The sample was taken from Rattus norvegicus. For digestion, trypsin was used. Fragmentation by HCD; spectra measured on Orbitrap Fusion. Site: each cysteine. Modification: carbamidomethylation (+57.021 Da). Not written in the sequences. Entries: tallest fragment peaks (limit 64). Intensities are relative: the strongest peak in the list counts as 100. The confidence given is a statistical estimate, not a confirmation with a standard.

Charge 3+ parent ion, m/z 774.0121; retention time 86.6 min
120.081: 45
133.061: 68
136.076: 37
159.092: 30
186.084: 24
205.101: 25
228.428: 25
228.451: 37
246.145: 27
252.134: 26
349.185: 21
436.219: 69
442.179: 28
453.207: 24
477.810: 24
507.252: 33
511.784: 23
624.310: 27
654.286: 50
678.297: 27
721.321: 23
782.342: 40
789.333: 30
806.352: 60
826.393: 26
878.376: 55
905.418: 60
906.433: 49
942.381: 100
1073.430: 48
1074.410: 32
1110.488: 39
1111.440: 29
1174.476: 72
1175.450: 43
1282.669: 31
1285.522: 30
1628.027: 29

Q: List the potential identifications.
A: QGLCFAEVLQTMCQM[Oxidation]ASSSR - firm

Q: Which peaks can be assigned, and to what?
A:
m/z 120.081: imm. F
m/z 186.084: b2
m/z 349.185: y3
m/z 436.219: y4
m/z 442.179: b4-17
m/z 507.252: y5
m/z 654.286: y6
m/z 782.342: y7
m/z 789.333: b7-17
m/z 806.352: b7
m/z 878.376: y8-64
m/z 905.418: b8
m/z 942.381: y8
m/z 1073.430: y9
m/z 1174.476: y10
m/z 1285.522: y11-17